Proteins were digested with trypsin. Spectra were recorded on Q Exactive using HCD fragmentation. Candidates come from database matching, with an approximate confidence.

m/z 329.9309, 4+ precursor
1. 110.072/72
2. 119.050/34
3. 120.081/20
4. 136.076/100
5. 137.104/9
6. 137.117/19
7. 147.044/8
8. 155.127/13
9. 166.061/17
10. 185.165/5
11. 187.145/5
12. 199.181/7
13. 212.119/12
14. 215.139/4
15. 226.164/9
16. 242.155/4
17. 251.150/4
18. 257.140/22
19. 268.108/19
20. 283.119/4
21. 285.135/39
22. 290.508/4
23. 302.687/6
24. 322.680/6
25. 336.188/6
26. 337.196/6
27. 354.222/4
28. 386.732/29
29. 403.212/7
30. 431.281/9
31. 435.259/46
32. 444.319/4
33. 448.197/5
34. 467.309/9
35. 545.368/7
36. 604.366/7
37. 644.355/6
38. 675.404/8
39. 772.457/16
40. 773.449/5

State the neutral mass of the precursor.
Using (m/z − 1.00728) × 4, the mass is 1315.694 Da.

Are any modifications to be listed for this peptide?
Yes, specifically a heavy SILAC label on K11.

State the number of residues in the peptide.
Residue count: 11.

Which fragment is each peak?
imm Y at 136.076; imm H at 110.072; y_8(2+) at 435.259; internal-FH at 285.135; y_7(2+) at 386.732; internal-FH-CO at 257.140; imm F at 120.081; y_1-H2O at 137.117; y_7 at 772.457; y_1 at 155.127; y_2 at 226.164; y_4 at 467.309; y_6 at 675.404; y_5 at 604.366; internal-HPPA at 403.212; y_3-NH3 at 337.196; y_5(2+) at 302.687; internal-PPAHLQ at 644.355; b_3 at 448.197; y_3 at 354.222; y_8(3+) at 290.508; internal-HL at 251.150

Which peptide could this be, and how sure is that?
#1 YFHPPAHLQAK(+8), almost certain